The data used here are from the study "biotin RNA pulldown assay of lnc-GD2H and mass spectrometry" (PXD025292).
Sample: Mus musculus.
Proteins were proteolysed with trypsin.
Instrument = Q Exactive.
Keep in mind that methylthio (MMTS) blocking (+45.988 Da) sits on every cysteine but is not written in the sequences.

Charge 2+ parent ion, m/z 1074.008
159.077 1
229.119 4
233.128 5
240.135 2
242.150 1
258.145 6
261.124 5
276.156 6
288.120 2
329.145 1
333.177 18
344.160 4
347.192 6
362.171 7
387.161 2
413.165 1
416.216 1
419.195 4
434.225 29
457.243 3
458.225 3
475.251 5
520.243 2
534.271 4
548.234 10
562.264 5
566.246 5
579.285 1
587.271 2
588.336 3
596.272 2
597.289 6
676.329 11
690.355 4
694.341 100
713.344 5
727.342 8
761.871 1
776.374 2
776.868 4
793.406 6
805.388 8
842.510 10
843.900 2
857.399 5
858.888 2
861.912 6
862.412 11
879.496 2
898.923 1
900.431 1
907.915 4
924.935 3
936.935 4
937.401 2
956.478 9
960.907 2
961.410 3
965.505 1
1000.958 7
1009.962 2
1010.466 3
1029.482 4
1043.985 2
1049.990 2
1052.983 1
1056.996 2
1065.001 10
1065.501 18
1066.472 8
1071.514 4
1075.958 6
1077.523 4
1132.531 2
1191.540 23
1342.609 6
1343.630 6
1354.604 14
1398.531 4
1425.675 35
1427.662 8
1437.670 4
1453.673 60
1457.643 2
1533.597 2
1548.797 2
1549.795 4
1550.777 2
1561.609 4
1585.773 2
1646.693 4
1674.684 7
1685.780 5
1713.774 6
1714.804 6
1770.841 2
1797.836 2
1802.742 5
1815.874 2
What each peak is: y2 +EK 276.156; y3 +G 333.177; y4 +T 434.225; y5 +Y 597.289; y6 +P 694.341; y7 +V 793.406; y8 +Y 956.478; y9 +D 1071.514; y11 +RD 1342.609; y12 +D 1457.643; y13 +K 1585.773; y14++ +H 861.912; b5 562.264; b6 +K 690.355; b7 +D 805.388; b10 +RDD 1191.540; b10++ 596.272; b11 +Y 1354.604; b12 +V 1453.673; b12++ 727.342; b14 +PY 1713.774; b14++ 857.399; b15++ +T 907.915; b17++ +GE 1000.958; y2-H2O 258.145; y4-H2O 416.216; y5-H2O 579.285; y6-H2O 676.329; y7-NH3 776.374; y17-NH3++ 1009.962; b10-H2O++ 587.271; b15-NH3 1797.836; b15-H2O++ 898.923; a5 534.271; a12 1425.675; precursor-H2O++ 1065.001; precursor-NH3++ 1065.501; internal-TG 159.077; internal-PY-CO 233.128; internal-PY 261.124; internal-TGE 288.120; internal-PYT-H2O 344.160; internal-PYT 362.171; internal-DRD 387.161; internal-PYTG 419.195; internal-PYTGE 548.234; y14++ isotope 862.412; y17-NH3++ isotope 1010.466
Candidates, best first:
1) [-17.0265]-QALEHKDRDDYVPYTGEK [near certain, 99%]
Mods: cyclisation to pyroglutamate on the N-terminus | Molecular formula: C94H139N25O33 | Monoisotopic mass: 2145.9967 Da | Bonds covered: 13 of 17 | Protein match: Tropomodulin-3 (Tmod3, Q9JHJ0) | Taxon: Mus musculus | Measured neutral mass: 2146.001 Da | Order not fixed by the main ion series: Q1-E4, R8-D9